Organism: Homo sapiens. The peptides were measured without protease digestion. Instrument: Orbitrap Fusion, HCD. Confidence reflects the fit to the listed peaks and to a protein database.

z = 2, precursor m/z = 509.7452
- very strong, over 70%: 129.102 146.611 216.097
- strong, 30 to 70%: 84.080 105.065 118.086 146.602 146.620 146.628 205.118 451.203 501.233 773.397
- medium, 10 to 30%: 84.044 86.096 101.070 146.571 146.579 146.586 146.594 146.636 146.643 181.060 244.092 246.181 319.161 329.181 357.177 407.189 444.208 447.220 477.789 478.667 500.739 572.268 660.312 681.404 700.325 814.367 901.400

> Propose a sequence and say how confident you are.
SQIDQQNSV
Confidence: 0.99

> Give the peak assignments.
118.09 [y1], 205.12 [y2], 319.16 [y3], 447.22 [y4], 216.10 [b2], 329.18 [b3], 444.21 [b4], 572.27 [b5], 700.33 [b6], 814.37 [b7], 901.40 [b8], 500.74 [parent-H2O^2], 501.23 [parent-NH3^2], 357.18 [internal QID], 84.04 [imm Q-NH3], 86.10 [imm L/I], 101.07 [imm Q]

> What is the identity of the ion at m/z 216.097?
The peak at m/z 216.097 is b2: the first 2 residues (SQ), charge 1+.

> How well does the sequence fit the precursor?
Calc. m/z 509.7436, error +3.1 ppm.

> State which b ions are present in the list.
b2, b3, b4, b5, b6, b7 and b8.

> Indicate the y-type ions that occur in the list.
y1, y2, y3 and y4.